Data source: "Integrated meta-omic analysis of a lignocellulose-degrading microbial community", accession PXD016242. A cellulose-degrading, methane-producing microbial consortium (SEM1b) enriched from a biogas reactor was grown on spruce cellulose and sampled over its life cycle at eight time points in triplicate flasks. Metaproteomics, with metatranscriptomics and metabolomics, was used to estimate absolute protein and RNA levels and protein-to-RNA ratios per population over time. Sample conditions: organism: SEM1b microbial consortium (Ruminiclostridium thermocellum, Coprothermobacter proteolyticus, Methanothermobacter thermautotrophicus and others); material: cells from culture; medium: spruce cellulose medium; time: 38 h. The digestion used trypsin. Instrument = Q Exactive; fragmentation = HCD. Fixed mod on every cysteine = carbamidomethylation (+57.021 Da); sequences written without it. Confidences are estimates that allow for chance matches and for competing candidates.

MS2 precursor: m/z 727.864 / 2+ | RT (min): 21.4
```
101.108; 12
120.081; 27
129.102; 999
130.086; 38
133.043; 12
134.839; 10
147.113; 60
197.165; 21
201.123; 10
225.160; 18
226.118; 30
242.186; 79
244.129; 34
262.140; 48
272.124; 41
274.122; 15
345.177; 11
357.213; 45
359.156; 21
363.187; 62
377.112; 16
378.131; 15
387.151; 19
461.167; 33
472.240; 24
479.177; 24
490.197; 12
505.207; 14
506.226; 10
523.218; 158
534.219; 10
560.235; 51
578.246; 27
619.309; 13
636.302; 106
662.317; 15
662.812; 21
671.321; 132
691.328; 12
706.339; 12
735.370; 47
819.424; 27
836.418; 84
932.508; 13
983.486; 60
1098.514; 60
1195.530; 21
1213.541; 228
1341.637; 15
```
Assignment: IKDDFTVICTDK (prob. 0.99)
PTMs: only the fixed ones
Elemental formula: C63H103N15O22S
Theoretical neutral mass: 1453.7123 Da
Matched intensity: 91%
Neutral mass: 1453.713 Da
Residues whose order the peaks leave open: none
Peak identities: 147.113 [y1], 262.140 [y2], 363.187 [y3], 523.218 [y4], 636.302 [y5], 735.370 [y6], 836.418 [y7], 983.486 [y8], 1098.514 [y9], 1213.541 [y10], 1341.637 [y11], 671.321 [y11++], 242.186 [b2], 357.213 [b3], 472.240 [b4], 619.309 [b5], 819.424 [b7], 932.508 [b8], 129.102 [y1-H2O], 130.086 [y1-NH3], 244.129 [y2-H2O], 345.177 [y3-H2O], 505.207 [y4-H2O], 1195.530 [y10-H2O], 662.317 [y11-H2O++], 662.812 [y11-NH3++], 225.160 [b2-NH3], 201.123 [int. TV], 274.122 [int. IC], 359.156 [int. KDD], 377.112 [int. CTD], 378.131 [int. DDF], 479.177 [int. DDFT], 490.197 [int. ICTD], 506.226 [int. KDDF], 101.108 [imm. K], 120.081 [imm. F], 133.043 [imm. C(cam)]